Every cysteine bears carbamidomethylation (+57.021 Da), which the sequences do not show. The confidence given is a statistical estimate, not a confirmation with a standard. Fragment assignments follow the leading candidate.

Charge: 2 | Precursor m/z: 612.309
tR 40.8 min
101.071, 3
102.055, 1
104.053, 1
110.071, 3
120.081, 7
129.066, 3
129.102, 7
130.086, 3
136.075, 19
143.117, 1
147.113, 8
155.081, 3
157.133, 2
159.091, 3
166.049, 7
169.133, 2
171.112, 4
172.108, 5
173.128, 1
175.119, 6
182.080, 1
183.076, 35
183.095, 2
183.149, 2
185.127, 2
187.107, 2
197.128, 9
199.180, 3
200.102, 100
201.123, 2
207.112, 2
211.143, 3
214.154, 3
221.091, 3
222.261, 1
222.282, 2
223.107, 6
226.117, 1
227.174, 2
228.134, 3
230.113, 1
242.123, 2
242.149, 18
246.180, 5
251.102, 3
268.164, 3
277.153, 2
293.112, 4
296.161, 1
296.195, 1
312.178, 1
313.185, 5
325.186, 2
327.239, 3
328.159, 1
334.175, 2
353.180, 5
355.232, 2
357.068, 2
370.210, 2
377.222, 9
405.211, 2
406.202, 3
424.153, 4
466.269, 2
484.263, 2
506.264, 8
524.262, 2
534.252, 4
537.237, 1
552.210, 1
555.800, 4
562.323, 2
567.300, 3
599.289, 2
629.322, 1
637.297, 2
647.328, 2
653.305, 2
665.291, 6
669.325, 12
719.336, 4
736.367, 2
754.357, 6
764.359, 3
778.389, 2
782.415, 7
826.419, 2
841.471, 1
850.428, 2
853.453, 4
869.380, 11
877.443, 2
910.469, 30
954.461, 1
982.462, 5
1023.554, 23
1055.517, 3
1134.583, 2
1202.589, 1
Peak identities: a2 = 101.071; E immonium = 102.055; M immonium = 104.053; F immonium = 120.081; b2 = 129.066; y1 = 175.119; a3 = 214.154; b3 = 242.149; a4 = 327.239; b4 = 355.232; y4 = 524.262; y5 = 653.305; y6 = 754.357; y7 = 869.380; y8 = 982.462
Matches:
- GALLDTEFAMR	90%
Elemental formula: C53H86N14O17S
Bond coverage: 7 of 10
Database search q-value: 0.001
Precursor neutral mass: 1222.603 Da
Stretches of unproven order: G1-A2, F8-M10
Probable second peptide in the scan: AQIGAIYEMVK, 2+, precursor 611.83. Ions: y1 = 147.113; b2 = 200.102; y2 = 246.180; b3 = 313.185; b4 = 370.210; y3 = 377.222; y4 = 506.264; y5 = 669.325; y6 = 782.415; y8 = 910.469; y9 = 1023.554

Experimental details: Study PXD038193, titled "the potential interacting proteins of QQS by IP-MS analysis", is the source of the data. The specimen is from Arabidopsis thaliana. Conditions of this sample: material: anthers; time: flower stage 12-15; genotype: wild type; extract: anti-FLAG immunoprecipitation. The proteins had been digested by trypsin. MS instrument: LTQ | fragmentation: HCD.